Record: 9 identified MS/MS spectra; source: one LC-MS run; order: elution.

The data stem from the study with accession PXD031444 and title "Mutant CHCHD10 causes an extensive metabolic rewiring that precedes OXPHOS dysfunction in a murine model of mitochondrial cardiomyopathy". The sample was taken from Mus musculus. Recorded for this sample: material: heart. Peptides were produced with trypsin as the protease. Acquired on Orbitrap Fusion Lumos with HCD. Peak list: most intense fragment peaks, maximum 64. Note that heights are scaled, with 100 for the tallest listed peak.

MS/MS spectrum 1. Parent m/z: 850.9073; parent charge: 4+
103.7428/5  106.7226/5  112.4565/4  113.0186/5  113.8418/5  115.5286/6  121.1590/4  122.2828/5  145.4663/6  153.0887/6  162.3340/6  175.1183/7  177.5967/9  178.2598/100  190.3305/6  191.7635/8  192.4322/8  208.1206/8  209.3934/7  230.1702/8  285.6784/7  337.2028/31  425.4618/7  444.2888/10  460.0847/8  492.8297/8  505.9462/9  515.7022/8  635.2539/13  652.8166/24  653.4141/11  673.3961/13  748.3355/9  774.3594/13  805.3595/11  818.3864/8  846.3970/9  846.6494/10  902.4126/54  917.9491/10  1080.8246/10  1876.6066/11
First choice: [TMTpro]-RPDGEGC[Carbamidomethyl]IDENEC[Carbamidomethyl]QTK[TMTpro]PGIC[Carbamidomethyl]ENGR with an M+1 precursor - fairly confident, 90%
Calculated monoisotopic mass: 3398.5899 Da
Intensity explained: 40%
Marked peaks:
- 175.1183: y1
- 635.2539: y5
- 748.3355: y6
- 805.3595: y7
- 902.4126: y8
- 673.3961: b3
- 337.2028: b3^2
- 652.8166: b9^2
- 774.3594: b11^2
- 917.9491: y13-H2O^2
- 846.3970: precursor-NH3^4
- 846.6494: precursor-NH3^4 M+1

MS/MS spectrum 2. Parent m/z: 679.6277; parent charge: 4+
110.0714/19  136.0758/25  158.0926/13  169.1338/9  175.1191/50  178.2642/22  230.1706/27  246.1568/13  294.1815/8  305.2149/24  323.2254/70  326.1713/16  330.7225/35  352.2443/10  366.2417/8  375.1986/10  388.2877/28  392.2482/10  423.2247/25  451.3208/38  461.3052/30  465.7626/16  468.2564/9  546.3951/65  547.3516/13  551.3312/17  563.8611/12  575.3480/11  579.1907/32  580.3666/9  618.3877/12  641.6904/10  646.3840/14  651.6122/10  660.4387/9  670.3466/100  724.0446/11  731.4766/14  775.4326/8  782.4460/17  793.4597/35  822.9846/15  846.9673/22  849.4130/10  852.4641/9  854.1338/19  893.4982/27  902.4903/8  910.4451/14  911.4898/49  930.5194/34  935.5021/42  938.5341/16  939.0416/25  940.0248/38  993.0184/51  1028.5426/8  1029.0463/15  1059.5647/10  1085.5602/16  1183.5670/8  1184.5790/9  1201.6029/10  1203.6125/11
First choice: LK[TMTpro]NAYEESLEHLETFK[TMTpro]R - fairly confident, 85%
Calculated monoisotopic mass: 2714.4889 Da
Precursor error: -2.6 ppm
Intensity explained: 34%
Marked peaks:
- 175.1191: y1
- 782.4460: y10^2
- 846.9673: y11^2
- 911.4898: y12^2
- 993.0184: y13^2
- 1028.5426: y14^2
- 1085.5602: y15^2
- 724.0446: y15^3
- 546.3951: b2
- 660.4387: b3
- 330.7225: b3^2
- 731.4766: b4
- 366.2417: b4^2
- 158.0926: y1-NH3
- 902.4903: y12-H2O^2
- 618.3877: int. K[TMTpro]NA
- 110.0714: Imm-H
- 136.0758: Imm-Y
- 305.2149: tag ion
- 1029.0463: y14^2 M+1

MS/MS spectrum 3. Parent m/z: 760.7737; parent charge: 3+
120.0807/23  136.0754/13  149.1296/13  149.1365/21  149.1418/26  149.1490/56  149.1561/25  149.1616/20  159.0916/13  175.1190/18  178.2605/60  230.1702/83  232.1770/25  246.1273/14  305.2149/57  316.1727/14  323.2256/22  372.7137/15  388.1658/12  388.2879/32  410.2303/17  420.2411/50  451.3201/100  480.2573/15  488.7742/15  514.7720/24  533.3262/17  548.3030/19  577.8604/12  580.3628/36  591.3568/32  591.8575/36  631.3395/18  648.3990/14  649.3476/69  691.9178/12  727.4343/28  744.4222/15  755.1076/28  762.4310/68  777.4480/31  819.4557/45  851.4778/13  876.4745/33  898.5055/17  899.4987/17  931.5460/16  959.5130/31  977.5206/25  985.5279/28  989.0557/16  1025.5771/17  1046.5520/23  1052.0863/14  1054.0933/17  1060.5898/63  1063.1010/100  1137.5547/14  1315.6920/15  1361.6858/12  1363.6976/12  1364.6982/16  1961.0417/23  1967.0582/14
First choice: [TMTpro]-DLK[TMTpro]SELSGNFEK[TMTpro] with an M+1 precursor - confident, 99%
Calculated monoisotopic mass: 2278.2990 Da
Intensity explained: 23%
Marked peaks:
- 451.3201: y1
- 580.3628: y2
- 727.4343: y3
- 985.5279: y6
- 420.2411: b1
- 533.3262: b2
- 591.3568: b5^2
- 120.0807: Imm-F
- 305.2149: tag ion
- 591.8575: b5^2 M+1

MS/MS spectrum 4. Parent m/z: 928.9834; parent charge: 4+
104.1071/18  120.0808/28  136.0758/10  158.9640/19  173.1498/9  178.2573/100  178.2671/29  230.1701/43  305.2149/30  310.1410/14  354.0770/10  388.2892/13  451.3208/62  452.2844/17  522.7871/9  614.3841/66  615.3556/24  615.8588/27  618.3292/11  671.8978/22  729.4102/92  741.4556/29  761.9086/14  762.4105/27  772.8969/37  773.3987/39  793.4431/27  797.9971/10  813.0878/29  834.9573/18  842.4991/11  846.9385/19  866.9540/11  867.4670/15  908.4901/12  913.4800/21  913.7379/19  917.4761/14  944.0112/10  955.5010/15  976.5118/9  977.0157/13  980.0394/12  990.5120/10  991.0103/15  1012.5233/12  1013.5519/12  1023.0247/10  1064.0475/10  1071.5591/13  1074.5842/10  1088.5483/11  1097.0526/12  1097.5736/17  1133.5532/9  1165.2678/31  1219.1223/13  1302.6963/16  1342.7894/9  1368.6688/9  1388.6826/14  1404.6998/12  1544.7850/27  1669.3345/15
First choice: [TMTpro]-FSK[TMTpro]EEIDQM[Oxidation]FAAFPPDVTGNLDYK[TMTpro] with a sodium ion in place of a proton (+21.982 Da) (unlocalised) - fairly confident, 90%
Marked peaks:
- 451.3208: y1
- 614.3841: y2
- 729.4102: y3
- 842.4991: y4
- 1013.5519: y6
- 1544.7850: y11
- 772.8969: y11^2
- 917.4761: y14^2
- 991.0103: y15^2
- 452.2844: b1
- 615.3556: b5^2
- 1342.7894: b6
- 671.8978: b6^2
- 793.4431: b8^2
- 866.9540: b9^2
- 1097.5736: y7-NH3
- 120.0808: Imm-F
- 136.0758: Imm-Y
- 305.2149: tag ion
- 615.8588: b5^2 M+1
- 773.3987: y11^2 M+1

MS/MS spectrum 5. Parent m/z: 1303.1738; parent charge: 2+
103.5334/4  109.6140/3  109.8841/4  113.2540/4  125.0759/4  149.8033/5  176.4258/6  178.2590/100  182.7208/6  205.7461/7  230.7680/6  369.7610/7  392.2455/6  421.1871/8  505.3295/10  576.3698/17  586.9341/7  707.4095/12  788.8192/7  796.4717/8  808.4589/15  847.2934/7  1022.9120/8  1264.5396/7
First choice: [TMTpro]-SLAMTPPLPPLPEASVYDMDR with an M+1 precursor - fairly confident, 90%
Calculated monoisotopic mass: 2603.3300 Da
Intensity explained: 25%
Marked peaks:
- 421.1871: y3
- 392.2455: b1
- 505.3295: b2
- 576.3698: b3
- 707.4095: b4
- 808.4589: b5

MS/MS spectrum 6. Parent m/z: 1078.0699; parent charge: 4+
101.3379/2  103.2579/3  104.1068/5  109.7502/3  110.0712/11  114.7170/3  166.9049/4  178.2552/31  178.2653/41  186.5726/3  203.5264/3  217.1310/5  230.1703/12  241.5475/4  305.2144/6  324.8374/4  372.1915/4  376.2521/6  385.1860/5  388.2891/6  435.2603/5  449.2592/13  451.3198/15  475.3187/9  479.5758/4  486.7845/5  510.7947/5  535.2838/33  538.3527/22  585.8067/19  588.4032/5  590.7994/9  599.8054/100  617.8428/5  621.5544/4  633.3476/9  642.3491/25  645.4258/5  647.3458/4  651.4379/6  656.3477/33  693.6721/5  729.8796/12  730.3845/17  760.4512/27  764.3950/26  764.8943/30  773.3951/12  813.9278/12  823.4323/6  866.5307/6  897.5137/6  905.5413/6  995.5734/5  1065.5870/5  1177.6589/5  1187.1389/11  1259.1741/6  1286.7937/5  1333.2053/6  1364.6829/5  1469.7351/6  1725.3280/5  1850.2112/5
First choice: [TMTpro]-AVIGDHGDEIFSVFGSPFLK[TMTpro]DGASEEETNLSK[TMTpro] with an M+1 precursor - confident, 99%
Calculated monoisotopic mass: 4307.2419 Da
Intensity explained: 63%
Marked peaks:
- 451.3198: y1
- 538.3527: y2
- 651.4379: y3
- 866.5307: y5
- 995.5734: y6
- 1187.1389: y16^2
- 1259.1741: y18^2
- 376.2521: b1
- 475.3187: b2
- 588.4032: b3
- 645.4258: b4
- 760.4512: b5
- 897.5137: b6
- 449.2592: b6^2
- 535.2838: b8^2
- 599.8054: b9^2
- 656.3477: b10^2
- 729.8796: b11^2
- 773.3951: b12^2
- 590.7994: b9-H2O^2
- 647.3458: b10-H2O^2
- 764.3950: b12-H2O^2
- 813.9278: b13-H2O^2
- 905.5413: int. PFLK[TMTpro]D
- 110.0712: Imm-H
- 305.2144: tag ion
- 730.3845: b11^2 M+1
- 764.8943: b12-H2O^2 M+1

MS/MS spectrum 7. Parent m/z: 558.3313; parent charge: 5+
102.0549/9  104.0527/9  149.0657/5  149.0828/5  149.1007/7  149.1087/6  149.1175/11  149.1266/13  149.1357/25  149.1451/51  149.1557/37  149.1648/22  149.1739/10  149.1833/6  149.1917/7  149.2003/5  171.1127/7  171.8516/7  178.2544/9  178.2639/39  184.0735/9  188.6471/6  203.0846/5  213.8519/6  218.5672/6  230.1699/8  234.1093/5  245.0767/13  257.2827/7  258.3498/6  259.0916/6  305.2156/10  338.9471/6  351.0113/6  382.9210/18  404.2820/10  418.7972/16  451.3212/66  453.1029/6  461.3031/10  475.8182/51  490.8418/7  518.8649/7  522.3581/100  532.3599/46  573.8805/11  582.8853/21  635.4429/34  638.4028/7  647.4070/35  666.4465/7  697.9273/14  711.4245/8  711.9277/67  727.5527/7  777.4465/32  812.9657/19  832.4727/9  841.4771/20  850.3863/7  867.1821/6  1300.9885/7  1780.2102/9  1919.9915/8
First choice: [TMTpro]-VK[TMTpro]NLTEEMAGLDEIIAK[TMTpro] with an M+1 precursor - confident, 99%
Calculated monoisotopic mass: 2785.6081 Da
Intensity explained: 57%
Marked peaks:
- 451.3212: y1
- 522.3581: y2
- 635.4429: y3
- 404.2820: b1
- 418.7972: b2^2
- 475.8182: b3^2
- 532.3599: b4^2
- 582.8853: b5^2
- 647.4070: b6^2
- 711.9277: b7^2
- 777.4465: b8^2
- 812.9657: b9^2
- 841.4771: b10^2
- 573.8805: b5-H2O^2
- 638.4028: b6-H2O^2
- 832.4727: b10-H2O^2
- 171.1127: int. GL
- 203.0846: int. MA
- 245.0767: int. DE
- 259.0916: int. EE
- 102.0549: Imm-E
- 104.0527: Imm-M
- 305.2156: tag ion

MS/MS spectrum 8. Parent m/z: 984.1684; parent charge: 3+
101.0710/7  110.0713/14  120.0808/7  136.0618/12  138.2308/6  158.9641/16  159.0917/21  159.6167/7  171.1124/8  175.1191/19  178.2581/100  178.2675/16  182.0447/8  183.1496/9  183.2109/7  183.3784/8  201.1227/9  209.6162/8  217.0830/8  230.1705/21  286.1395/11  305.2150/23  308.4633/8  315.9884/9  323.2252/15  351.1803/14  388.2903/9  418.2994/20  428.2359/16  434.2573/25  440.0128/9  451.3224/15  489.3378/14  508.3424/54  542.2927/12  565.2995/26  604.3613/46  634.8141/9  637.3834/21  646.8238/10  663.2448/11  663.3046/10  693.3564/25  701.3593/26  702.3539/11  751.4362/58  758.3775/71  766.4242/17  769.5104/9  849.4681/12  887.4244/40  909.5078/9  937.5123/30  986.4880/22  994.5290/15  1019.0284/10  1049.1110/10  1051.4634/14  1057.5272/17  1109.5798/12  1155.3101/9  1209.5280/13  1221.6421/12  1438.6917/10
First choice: [TMTpro]-LADFWGNNSEILSGLDM[Oxidation]EEGK[TMTpro] with an M+1 precursor - confident, 98%
Calculated monoisotopic mass: 2948.4723 Da
Intensity explained: 33%
Marked peaks:
- 451.3224: y1
- 508.3424: y2
- 637.3834: y3
- 766.4242: y4
- 418.2994: b1
- 489.3378: b2
- 604.3613: b3
- 751.4362: b4
- 937.5123: b5
- 994.5290: b6
- 1438.6917: b10
- 849.4681: y5-CH4SO
- 634.8141: y9-NH3^2
- 286.1395: int. GLD
- 120.0808: Imm-F
- 159.0917: Imm-W
- 305.2150: tag ion

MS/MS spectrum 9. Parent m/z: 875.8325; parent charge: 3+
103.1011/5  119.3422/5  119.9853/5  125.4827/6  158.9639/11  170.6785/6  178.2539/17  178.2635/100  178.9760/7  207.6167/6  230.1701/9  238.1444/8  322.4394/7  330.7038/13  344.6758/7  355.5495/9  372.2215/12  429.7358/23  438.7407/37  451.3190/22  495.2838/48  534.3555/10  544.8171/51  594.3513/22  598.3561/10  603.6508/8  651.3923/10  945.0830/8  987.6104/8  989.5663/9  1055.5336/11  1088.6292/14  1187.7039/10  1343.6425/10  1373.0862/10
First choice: [TMTpro]-GAQVTDIVVLVVAADDGVM[Oxidation]K[TMTpro] with an M+1 precursor - fairly confident, 90%
Calculated monoisotopic mass: 2623.4752 Da
Intensity explained: 15%
Marked peaks:
- 451.3190: y1
- 598.3561: y2
- 1055.5336: y7
- 989.5663: b7
- 1088.6292: b8
- 1187.7039: b9
- 534.3555: y2-CH4SO